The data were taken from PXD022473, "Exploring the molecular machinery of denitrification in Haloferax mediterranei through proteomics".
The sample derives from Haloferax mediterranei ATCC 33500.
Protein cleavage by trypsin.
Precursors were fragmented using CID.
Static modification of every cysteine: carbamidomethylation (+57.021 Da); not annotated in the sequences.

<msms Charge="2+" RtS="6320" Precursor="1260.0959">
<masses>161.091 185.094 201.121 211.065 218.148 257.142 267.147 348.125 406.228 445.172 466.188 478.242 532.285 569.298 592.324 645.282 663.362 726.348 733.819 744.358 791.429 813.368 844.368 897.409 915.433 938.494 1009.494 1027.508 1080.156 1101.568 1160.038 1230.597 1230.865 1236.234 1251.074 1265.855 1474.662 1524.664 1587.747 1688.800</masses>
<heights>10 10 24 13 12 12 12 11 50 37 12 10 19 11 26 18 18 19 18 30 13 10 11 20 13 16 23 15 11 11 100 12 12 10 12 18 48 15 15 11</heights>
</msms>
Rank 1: SLPSEMVSTIEDEYFQASVSTAK, probability 0.99
Modifications: none | Bonds covered: 14 of 22 | Protein: Extracellular solute-binding protein (rbsB-2, I3R826) | Protein's organism: Haloferax mediterranei
Fragment ions: 218.148 (y2); 406.228 (y4); 592.324 (y6); 663.362 (y7); 791.429 (y8); 938.494 (y9); 1101.568 (y10); 1230.597 (y11); 1474.662 (y13); 1587.747 (y14); 1688.800 (y15); 1160.038 (y21++); 201.121 (b2); 645.282 (b6); 744.358 (b7); 726.348 (b7-H2O); 813.368 (b8-H2O); 1027.508 (b10-H2O); 1251.074 (prec-H2O++); 185.094 (internal-PS); 445.172 (internal-PSEM)